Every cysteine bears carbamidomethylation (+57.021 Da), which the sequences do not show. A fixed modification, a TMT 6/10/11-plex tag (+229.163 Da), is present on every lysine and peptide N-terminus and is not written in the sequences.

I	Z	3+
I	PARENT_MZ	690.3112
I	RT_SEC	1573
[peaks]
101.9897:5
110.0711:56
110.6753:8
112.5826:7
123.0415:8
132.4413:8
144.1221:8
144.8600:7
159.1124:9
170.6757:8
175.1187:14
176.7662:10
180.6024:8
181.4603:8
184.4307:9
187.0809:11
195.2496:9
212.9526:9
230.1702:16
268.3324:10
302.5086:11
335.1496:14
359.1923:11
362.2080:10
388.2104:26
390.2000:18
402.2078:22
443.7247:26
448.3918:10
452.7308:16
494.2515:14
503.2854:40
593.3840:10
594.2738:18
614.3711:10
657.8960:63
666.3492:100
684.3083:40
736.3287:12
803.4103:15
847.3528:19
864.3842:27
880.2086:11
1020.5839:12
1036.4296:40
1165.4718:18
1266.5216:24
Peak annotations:
175.1187,y1+ +R
335.1496,y2+ +C
736.3287,y5+ +CQL
864.3842,y6+ +Q
1036.4296,y8+ +GD
1165.4718,y9+ +E
1266.5216,y10+ +T
390.2000,b1+ +C
503.2854,b2+ +L
666.3492,b3+ +Y
803.4103,b4+ +H
402.2078,b4++
452.7308,b5++ +T
847.3528,y6-NH3+
443.7247,b5-H2O++
594.2738,b8-H2O++
362.2080,a1+
684.3083,p-H2O+++
110.0711,imm(H)
230.1702,whole tag
Best hit: CLYHTEGDQCQLCR
Probability: 99%
Modifications: only the fixed ones
Elemental formula: C81[13C]4H134N25[15N]O28S3
Monoisotopic mass: 2067.9128 Da
Explained intensity: 63%
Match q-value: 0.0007
Protein: Laminin subunit beta 1 (LAMB1, A0ABI7X5Y1)
Organism: Felis catus
Precursor neutral mass: 2067.912 Da
Order not fixed by the main ion series: G7-D8, C10-L12

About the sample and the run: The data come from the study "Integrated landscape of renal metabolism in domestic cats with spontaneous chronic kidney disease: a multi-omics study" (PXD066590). The sample analysed here came from Felis catus. Conditions of this sample: material: kidney medulla. Proteolysis was carried out with trypsin. Note that the instrument was Orbitrap Fusion Lumos.